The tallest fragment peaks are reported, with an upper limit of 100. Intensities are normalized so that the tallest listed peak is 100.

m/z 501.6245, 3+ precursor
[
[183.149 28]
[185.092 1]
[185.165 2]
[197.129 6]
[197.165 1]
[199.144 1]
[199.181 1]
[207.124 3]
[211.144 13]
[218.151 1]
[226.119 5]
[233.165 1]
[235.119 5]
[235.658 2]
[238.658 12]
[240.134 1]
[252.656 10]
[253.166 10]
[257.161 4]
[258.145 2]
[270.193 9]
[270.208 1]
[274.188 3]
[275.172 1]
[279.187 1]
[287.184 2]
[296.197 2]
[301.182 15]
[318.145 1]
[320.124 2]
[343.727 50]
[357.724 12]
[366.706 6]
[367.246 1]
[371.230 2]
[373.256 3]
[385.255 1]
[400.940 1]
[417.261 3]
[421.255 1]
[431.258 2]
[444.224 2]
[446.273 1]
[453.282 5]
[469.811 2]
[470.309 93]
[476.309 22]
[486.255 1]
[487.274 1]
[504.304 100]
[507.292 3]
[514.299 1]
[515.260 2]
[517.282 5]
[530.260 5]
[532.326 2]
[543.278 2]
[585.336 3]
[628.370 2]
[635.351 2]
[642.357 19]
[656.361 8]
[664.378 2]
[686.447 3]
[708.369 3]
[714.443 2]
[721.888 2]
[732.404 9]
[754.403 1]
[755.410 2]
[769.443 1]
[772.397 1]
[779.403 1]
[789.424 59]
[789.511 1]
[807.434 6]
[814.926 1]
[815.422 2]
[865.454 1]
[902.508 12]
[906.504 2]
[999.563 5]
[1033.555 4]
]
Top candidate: IRPHPLFGDPVVR
Match confidence: 99%
Modifications: none
Chemical formula: C70H111N21O16
Calculated mass: 1501.8518 Da
Share of listed intensity explained: 76%
Source protein: Peptide ABC transporter, periplasmic peptide-binding protein (CT1632, Q8KBZ8)
Protein's organism: Chlorobaculum tepidum
Order not shown by the fragments: I1-R2, V12-R13
Matched peaks:
mz,ion
274.188,y2 +VR
373.256,y3 +V
470.309,y4 +P
235.658,y4++
585.336,y5 +D
642.357,y6 +G
789.424,y7 +F
902.508,y8 +L
999.563,y9 +P
270.193,b2 +IR
367.246,b3 +P
504.304,b4 +H
252.656,b4++
301.182,b5++ +P
714.443,b6 +L
357.724,b6++
431.258,b7++ +F
1033.555,b9 +GD
517.282,b9++
257.161,y2-NH3
453.282,y4-NH3
772.397,y7-NH3
253.166,b2-NH3
487.274,b4-NH3
656.361,b12-NH3++
476.309,a4
686.447,a6
183.149,internal PL-CO
197.129,internal PV
199.144,internal VV
207.124,internal PH-CO
211.144,internal PL
235.119,internal PH
296.197,internal PVV
320.124,internal FGD
530.260,internal PLFGD

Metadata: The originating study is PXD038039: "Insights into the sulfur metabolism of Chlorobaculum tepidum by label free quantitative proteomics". Material from Chlorobaculum tepidum TLS was analysed. Conditions of this sample: material: whole cell lysate; time: 40 hours post incubation. The proteins had been digested by trypsin. The technique used to fragment the peptides was HCD.